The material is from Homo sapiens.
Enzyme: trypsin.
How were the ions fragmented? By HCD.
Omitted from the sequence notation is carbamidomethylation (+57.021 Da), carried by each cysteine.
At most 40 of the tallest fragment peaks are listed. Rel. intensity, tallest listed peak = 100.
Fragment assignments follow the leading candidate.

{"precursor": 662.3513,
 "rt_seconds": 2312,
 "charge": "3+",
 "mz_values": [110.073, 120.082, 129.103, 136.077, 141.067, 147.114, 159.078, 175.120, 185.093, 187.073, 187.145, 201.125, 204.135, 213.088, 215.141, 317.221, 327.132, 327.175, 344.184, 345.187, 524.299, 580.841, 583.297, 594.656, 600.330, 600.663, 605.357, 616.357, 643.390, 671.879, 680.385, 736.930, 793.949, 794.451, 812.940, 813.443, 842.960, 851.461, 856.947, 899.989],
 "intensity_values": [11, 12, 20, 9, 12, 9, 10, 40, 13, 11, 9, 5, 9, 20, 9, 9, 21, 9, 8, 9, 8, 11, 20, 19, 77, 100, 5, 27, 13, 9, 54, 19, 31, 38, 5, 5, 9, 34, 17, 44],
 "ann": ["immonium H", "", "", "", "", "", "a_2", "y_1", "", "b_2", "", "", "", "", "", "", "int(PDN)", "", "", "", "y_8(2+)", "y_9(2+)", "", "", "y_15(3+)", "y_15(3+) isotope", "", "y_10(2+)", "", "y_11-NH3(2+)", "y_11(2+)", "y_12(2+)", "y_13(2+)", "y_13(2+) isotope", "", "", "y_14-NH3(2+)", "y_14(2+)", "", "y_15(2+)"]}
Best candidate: ADPDNLQALHTLHLRDR (very strong)
PTMs: none; Formula: C84H137N29O27; Monoisotopic mass: 1984.0239 Da; Organism: Homo sapiens; Precursor neutral mass: 1984.032 Da; Residues whose order the peaks leave open: A1-D2, H10-D16